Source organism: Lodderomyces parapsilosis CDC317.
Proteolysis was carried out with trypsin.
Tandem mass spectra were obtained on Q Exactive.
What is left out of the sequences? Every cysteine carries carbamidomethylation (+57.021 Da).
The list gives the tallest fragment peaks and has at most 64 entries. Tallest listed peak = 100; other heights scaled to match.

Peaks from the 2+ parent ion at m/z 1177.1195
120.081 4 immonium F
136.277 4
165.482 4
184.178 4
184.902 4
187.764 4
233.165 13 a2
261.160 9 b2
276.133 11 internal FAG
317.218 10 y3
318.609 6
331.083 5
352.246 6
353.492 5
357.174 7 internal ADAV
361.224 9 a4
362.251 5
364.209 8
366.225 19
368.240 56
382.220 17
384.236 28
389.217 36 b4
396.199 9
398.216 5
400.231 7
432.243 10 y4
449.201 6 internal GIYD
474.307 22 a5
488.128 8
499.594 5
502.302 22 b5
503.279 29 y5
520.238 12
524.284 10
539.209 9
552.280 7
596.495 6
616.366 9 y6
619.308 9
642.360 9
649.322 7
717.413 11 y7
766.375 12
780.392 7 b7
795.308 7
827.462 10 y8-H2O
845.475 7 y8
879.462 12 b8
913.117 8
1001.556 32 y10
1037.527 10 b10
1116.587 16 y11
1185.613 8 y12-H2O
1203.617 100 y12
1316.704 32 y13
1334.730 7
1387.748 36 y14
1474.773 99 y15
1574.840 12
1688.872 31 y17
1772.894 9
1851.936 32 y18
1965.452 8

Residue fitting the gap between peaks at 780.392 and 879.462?
For a gap of 99.070, the match is valine (V), with residue mass 99.068.

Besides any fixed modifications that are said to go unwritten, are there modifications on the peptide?
No, there is none to report.

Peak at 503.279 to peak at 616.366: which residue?
The gap comes to 113.087. The residue that fits is leucine or isoleucine (L/I), residue mass 113.084.

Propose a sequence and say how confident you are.
IFAGIYDVSAISDGVQTIADAVK
Probability correct: 99%

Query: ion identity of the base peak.
Peak at m/z 1203.617, assigned y12: the last 12 residues (SDGVQTIADAVK), charge 1+.

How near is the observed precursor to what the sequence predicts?
m/z calculated: 1177.1179. Resulting error: +1.3 ppm.

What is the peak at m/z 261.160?
That's b2 at m/z 261.160, in other words the first 2 residues (IF), charge 1+.